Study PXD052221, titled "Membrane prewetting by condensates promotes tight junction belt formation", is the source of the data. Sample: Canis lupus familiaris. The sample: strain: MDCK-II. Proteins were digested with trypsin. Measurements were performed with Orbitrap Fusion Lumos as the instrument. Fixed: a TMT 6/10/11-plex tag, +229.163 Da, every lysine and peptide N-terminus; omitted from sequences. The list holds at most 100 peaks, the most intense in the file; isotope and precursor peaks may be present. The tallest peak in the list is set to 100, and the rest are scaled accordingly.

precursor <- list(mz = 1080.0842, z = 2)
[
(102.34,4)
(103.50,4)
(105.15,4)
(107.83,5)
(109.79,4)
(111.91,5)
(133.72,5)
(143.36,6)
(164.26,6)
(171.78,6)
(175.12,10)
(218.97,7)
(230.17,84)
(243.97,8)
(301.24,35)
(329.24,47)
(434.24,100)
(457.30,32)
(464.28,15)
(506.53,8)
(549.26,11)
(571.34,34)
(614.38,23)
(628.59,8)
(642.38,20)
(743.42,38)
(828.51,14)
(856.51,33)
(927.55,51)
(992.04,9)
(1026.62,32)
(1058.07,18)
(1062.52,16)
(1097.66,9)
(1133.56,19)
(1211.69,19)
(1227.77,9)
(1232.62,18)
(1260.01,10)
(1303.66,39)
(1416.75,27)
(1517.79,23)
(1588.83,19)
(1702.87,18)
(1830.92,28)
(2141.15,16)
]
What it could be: {"VQNATLAVANITNADSATR": "99%"}
Mods: only the fixed ones
Formula: C87[13C]4H156N27[15N]O32
Monoisotopic mass: 2158.1545 Da
Residues the ladder does not order: I11-A14, S16-T18
What each peak is: y4 434.24; cleaved tag 230.17; b7 927.55; b1 329.24; y13 1303.66; b5 743.42; a1 301.24; b3 571.34; b6 856.51; b8 1026.62; b2 457.30; y18 1830.92; y14 1416.75; y15 1517.79; a4 614.38; b4 642.38; y16 1588.83; y11 1133.56; b10 1211.69; y17 1702.87; y12 1232.62; y10 1062.52; a6 828.51; y5 549.26; y1 175.12; b9 1097.66